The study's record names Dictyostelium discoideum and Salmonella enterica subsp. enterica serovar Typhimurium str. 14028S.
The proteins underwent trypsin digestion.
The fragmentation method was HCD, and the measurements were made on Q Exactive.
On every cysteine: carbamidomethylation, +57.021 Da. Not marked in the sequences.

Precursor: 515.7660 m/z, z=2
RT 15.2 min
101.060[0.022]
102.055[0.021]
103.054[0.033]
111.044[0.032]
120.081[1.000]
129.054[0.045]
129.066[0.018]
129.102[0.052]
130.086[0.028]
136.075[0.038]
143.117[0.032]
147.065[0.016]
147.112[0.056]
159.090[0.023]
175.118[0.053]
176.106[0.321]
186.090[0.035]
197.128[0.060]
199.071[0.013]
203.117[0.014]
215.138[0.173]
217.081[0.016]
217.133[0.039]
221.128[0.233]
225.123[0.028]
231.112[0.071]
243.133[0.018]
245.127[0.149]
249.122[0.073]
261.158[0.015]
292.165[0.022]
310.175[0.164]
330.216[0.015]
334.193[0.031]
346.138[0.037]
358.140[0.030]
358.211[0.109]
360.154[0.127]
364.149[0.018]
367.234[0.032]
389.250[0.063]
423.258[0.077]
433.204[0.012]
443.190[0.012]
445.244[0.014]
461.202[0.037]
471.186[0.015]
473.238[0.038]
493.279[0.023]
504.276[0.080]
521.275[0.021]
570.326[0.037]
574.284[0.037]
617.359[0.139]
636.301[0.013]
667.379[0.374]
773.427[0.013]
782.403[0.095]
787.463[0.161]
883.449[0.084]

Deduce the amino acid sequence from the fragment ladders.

From precursor m/z 515.7660 and charge 2+, the neutral mass comes to 1029.517 Da.

The y series goes from the C-terminus, and its starting value is water plus a proton (19.018):
y1 147.112: +128.094 = K
y2 310.175: +163.063 = Y
y3 423.258: +113.083 = L/I
y4 570.326: +147.068 = F
y5 667.379: +97.053 = P
y6 782.403: +115.024 = D
y7 883.449: +101.046 = T
What is left from the last y ion to MH+: 147.08 = F

b series, N-terminal residue first, counted from a proton (1.007):
b2 249.122: +248.115 = a gap (could be F + T, in either order)
b3 364.149: +115.027 = D
b4 461.202: +97.053 = P

The matched peptide is FTDPFIYK, calculated mass 1029.517 Da. These steps cannot tell L from I.

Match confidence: almost certain, 99%
Matched peaks: 120.08 is Imm-F | 129.10 is y1-18 | 130.09 is y1-17 | 136.08 is Imm-Y | 147.11 is y1 | 199.07 is internal TD-18 | 217.08 is internal TD | 217.13 is internal PF-28 | 221.13 is a2 | 231.11 is b2-18 | 245.13 is internal PF | 249.12 is b2 | 261.16 is internal FI | 292.17 is y2-18 | 310.18 is y2 | 334.19 is y5^2 | 346.14 is b3-18 | 358.21 is internal PFI | 360.15 is internal DPF | 364.15 is b3 | 423.26 is y3 | 433.20 is a4 | 443.19 is b4-18 | 461.20 is b4 | 473.24 is internal DPFI | 521.28 is internal PFIY | 570.33 is y4 | 667.38 is y5 | 782.40 is y6 | 883.45 is y7